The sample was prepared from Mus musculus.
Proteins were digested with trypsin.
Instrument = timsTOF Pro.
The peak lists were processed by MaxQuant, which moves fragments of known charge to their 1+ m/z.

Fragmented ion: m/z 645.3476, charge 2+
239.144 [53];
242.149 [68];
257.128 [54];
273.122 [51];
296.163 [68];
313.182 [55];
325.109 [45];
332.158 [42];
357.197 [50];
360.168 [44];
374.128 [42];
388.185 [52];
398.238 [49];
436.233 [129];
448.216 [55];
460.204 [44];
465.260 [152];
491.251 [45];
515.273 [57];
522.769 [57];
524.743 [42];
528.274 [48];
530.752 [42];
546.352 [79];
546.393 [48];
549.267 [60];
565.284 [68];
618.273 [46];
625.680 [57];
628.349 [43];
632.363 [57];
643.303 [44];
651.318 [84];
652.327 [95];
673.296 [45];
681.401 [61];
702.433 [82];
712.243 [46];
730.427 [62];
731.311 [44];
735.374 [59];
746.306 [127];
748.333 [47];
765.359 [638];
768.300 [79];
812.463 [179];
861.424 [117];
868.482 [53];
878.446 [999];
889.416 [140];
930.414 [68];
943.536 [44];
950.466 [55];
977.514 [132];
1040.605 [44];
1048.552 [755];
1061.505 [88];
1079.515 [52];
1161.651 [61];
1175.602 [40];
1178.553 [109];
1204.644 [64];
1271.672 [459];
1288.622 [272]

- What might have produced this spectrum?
  QLAVLNSQFNR (confidence 99%)

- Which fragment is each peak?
  b2 (242.149), b3-NH3 (296.163), int. AVLN (398.238), y3 (436.233), y5 (651.318), y6-NH3 (748.333), y6 (765.359), y7-NH3 (861.424), y7 (878.446), y8 (977.514), y9 (1048.552)

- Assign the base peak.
  The signal at m/z 878.446 corresponds to y7, namely the last 7 residues (LNSQFNR), charge 1+.